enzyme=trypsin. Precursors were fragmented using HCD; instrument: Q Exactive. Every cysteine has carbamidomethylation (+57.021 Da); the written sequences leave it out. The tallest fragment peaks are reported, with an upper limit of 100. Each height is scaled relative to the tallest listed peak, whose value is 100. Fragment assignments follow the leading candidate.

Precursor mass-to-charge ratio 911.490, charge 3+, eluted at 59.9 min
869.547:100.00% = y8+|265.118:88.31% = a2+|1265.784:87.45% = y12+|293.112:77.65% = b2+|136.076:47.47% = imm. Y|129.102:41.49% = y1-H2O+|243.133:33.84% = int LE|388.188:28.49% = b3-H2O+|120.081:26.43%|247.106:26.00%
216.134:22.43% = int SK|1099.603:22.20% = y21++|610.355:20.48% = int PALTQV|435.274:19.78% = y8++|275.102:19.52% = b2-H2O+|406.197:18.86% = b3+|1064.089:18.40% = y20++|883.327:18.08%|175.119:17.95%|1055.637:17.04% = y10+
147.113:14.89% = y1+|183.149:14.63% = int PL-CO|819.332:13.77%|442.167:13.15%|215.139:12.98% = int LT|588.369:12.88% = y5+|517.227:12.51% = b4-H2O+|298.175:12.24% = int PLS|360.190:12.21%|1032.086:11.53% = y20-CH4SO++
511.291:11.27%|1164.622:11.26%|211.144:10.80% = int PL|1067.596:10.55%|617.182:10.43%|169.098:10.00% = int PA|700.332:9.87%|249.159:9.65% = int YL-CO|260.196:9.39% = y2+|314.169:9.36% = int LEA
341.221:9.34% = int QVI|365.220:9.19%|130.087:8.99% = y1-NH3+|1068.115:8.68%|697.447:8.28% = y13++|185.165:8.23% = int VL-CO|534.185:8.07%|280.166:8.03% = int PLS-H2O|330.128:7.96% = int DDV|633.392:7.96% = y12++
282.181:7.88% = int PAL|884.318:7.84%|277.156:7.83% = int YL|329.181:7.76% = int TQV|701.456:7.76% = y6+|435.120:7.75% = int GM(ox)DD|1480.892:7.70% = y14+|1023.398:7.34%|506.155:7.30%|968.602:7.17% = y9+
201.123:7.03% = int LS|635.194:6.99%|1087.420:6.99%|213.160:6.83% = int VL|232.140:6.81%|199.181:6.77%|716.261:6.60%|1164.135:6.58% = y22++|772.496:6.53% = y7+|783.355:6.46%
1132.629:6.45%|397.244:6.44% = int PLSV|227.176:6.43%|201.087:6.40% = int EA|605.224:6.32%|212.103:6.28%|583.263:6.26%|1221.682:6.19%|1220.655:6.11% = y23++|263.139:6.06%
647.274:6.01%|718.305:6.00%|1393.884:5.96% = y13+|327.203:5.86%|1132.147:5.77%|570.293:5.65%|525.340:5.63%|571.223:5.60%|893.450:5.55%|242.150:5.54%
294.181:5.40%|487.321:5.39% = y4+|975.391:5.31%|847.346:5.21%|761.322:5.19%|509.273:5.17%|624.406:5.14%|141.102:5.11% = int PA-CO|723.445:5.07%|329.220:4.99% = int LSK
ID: EYLEAGM(ox)DDVLSKPLSVPALTQVIK
Assignment confidence: very high
Molecular formula: C122H202N28O40S
Residues whose order the peaks leave open: E1-Y2, G6-L11, P14-L15, Q22-V23